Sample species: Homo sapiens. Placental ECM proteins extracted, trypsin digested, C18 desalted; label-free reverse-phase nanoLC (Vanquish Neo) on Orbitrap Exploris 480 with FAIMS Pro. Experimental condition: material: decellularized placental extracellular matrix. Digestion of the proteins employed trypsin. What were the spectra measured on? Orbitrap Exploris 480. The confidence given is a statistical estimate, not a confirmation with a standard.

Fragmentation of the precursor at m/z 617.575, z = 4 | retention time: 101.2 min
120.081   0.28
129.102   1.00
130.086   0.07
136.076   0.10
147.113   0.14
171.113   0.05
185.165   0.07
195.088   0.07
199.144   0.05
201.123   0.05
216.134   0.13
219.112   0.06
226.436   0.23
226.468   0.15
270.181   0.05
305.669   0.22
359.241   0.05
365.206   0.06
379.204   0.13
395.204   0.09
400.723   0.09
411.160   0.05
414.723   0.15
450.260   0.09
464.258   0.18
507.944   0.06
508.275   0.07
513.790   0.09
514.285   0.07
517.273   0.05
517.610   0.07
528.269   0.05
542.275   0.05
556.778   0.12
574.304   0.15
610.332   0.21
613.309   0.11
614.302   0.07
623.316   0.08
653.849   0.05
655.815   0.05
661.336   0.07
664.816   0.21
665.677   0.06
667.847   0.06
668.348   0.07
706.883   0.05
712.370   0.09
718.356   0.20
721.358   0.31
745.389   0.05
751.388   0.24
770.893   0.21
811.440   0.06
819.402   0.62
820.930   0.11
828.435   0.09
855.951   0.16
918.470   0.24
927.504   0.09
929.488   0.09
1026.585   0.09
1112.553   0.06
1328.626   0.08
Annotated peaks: F immonium at 120.081, y1-H2O at 129.102, y1-NH3 at 130.086, y1 at 147.113, int(AV) at 171.113, int(GH) at 195.088, int(VV) at 199.144, int(TV) at 201.123, b2 at 216.134, int(FA) at 219.112, int(AVV) at 270.181, b6++ at 305.669, b7++ at 379.204, int(GTVH) at 395.204, int(TDGH) at 411.160, b8++ at 414.723, b9++ at 464.258, b10++ at 513.790, b15+++ at 517.273, b15+++ isotope at 517.610, y11++ at 528.269, y12++ at 556.778, y6 at 574.304, b6 at 610.332, y14-H2O++ at 655.815, y7 at 661.336, y14++ at 664.816, y20+++ at 665.677, b14++ at 706.883, y8 at 718.356, y15++ at 721.358, y23+++ at 751.388, y16++ at 770.893, y9 at 819.402, b8 at 828.435, y18++ at 855.951, y10 at 918.470, b9 at 927.504, y19++ at 929.488, b10 at 1026.585, y12 at 1112.553, y14 at 1328.626
Top hit: SKGTVHFAVVITDGHVTGSPCGGIK
Est. probability: 0.99
Mods: none | Molecular formula: C108H175N31O33S | Intensity explained: 78% | Bonds covered: 16 of 24